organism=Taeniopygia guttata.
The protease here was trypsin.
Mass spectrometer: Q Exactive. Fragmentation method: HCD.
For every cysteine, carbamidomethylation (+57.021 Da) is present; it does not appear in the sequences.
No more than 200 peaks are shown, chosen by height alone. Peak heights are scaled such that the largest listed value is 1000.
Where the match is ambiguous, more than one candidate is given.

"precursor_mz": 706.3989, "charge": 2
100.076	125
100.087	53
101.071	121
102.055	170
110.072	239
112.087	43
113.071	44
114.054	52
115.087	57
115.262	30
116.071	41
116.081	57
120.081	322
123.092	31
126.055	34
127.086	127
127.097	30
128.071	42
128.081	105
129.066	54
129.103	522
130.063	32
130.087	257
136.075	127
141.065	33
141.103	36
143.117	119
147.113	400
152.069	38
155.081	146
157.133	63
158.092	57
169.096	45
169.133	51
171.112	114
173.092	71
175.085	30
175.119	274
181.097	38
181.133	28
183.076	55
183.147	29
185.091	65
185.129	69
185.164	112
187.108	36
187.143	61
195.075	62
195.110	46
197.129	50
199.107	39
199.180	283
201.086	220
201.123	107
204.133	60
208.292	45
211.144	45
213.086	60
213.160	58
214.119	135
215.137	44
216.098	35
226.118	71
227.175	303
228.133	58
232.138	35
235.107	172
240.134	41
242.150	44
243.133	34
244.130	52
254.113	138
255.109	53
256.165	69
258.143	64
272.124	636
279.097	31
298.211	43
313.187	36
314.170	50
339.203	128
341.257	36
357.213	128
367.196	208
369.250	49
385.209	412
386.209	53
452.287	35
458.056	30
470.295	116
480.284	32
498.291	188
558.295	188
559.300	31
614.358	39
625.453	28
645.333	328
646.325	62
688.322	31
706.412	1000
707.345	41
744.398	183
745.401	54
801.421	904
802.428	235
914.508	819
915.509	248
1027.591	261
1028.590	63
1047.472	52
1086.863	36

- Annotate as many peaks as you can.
  175.119 (y1 +R), 558.295 (y5), 645.333 (y6 +S), 744.398 (y7 +V), 801.421 (y8 +G), 914.508 (y9 +L), 1027.591 (y10 +I), 201.086 (b2 +EA), 272.124 (b3 +A), 385.209 (b4 +L), 498.291 (b5 +I), 158.092 (y1-17), 183.076 (b2-18), 254.113 (b3-18), 367.196 (b4-18), 480.284 (b5-18), 102.055 (a1), 173.092 (a2), 244.130 (a3), 357.213 (a4), 470.295 (a5), 143.117 (internal-LG-28), 157.133 (internal-AL-28), 169.096 (internal-VS-18), 171.112 (internal-LG), 181.097 (internal-PT-18), 185.091 (internal-SP), 185.129 (internal-AL), 187.108 (internal-VS), 199.107 (internal-PT), 199.180 (internal-LI-28), 227.175 (internal-LI), 256.165 (internal-AAL), 298.211 (internal-ALI), 369.250 (internal-AALI), 112.087 (imm(R-17)), 386.209 (b4 M+1), 559.300 (y5 M+1), 745.401 (y7 M+1), 802.428 (y8 M+1), 915.509 (y9 M+1), 1028.590 (y10 M+1)

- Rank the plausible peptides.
  EAALILGVSPTANR
Estimated confidence: very high

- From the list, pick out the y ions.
  y1, y5, y6, y7, y8, y9 and y10.

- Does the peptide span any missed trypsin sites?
  There are none.